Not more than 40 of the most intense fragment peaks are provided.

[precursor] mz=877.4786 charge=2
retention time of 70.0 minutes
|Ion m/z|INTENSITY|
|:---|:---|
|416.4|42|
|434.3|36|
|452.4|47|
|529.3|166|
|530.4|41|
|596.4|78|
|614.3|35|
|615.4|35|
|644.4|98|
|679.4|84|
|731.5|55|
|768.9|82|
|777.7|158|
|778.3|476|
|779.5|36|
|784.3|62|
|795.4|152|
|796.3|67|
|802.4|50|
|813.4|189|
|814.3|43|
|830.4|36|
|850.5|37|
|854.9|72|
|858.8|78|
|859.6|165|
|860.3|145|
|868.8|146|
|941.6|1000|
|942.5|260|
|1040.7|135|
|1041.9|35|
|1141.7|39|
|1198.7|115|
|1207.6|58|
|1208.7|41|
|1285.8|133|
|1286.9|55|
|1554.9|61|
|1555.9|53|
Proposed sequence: QAPTASGTVPTVDLGLAR
Assignment confidence: confident, 99%
Molecular formula: C75H128N22O26 | Explained intensity: 75% | Cleavages seen: 9 of 17 | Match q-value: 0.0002 | From protein: YicC family protein (MXAN_4706, Q1D3A5) | Taxon: Myxococcus xanthus | Order not fixed by the main ion series: Q1-A2, P3-A5, P10-V12, G15-R18
Peak identities:
- y4, 416.4
- y5, 529.3
- y6, 644.4
- y9, 941.6
- y10, 1040.7
- y11, 1141.7
- y12, 1198.7
- y13, 1285.8
- y16, 1554.9
- y16^2, 778.3
- b9, 813.4
- y16-H2O^2, 768.9
- b5-NH3, 452.4
- b7-NH3, 596.4
- b9-H2O, 795.4
- b13-H2O, 1207.6
- precursor-H2O^2, 868.8
- y5 13C, 530.4
- b9-H2O 13C, 796.3
- b9 13C, 814.3
- y9 13C, 942.5
- y13 13C, 1286.9
- y16 13C, 1555.9

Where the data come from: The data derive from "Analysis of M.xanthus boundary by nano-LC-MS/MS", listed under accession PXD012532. Source species: Myxococcus xanthus DK 1622. Proteomics of Myxococcus xanthus colony boundaries formed between wild-type DK1622 and the incompatible immunity mutant ΔMXAN_0049 on agar plates. Cells from the boundary zone are compared with cells from non-boundary interaction zones (DK1622 against DK1622 and ΔMXAN_0049 against ΔMXAN_0049), with three biological replicates each. Recorded for this sample: strain: DK1622; material: colony cells from interaction zone; medium: CTT agar (1.5%); pairing: wild type with wild type (non-boundary); genotype: wild type. The digest was prepared with trypsin. Instrument: LTQ Orbitrap Velos (fragmentation by CID). Expect fragment mass errors of up to 0.5 m/z.